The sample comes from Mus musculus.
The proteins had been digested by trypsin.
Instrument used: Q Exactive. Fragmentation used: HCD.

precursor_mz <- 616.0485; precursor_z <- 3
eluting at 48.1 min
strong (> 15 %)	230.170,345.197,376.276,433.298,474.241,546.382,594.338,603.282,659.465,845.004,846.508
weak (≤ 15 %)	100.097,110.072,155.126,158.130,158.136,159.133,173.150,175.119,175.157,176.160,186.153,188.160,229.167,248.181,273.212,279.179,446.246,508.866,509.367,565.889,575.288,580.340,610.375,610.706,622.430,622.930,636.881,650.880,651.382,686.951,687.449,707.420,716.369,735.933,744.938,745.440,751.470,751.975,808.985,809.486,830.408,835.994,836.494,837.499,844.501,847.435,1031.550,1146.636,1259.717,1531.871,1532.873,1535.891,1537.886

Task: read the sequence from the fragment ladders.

A neutral mass of 1845.124 Da follows from the precursor at m/z 616.0485 with charge 3+.

y series read C-terminus first; origin at water plus a proton (19.018):
y1 376.276: +357.258 = K(+229.16)
y2 433.298: +57.022 = G
y3 546.382: +113.084 = L/I
y4 659.465: +113.083 = L/I
Interval from the last y ion to the full peptide (MH+): 1186.67 = residues not identified by this step

With a proton (1.007) as the starting point, the b ladder from the N-terminus reads:
b1 345.197: +344.190 = D with the terminal +229.16
b2 474.241: +129.044 = E
b3 603.282: +129.041 = E
b4 716.369: +113.087 = L/I
b5 830.408: +114.039 = N

The complement of y 659.465 lies 357.27 from b 830.408: K(+229.16)

Calculated mass 1845.118 Da; matched peptide [+229.1629]-DEELNK[+229.1629]LLGK[+229.1629]. Telling L from I takes more than these masses.

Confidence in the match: high
Marked peaks:
376.276 → y1
433.298 → y2
546.382 → y3
659.465 → y4
508.866 → y5^2
565.889 → y6^2
622.430 → y7^2
686.951 → y8^2
751.470 → y9^2
345.197 → b1
474.241 → b2
603.282 → b3
716.369 → b4
830.408 → b5
594.338 → b6^2
650.880 → b7^2
707.420 → b8^2
735.933 → b9^2
446.246 → a2
575.288 → a3
610.375 → p-17^3
230.170 → cleaved tag
610.706 → p-17^3+i
622.930 → y7^2+i
651.382 → b7^2+i
687.449 → y8^2+i
751.975 → y9^2+i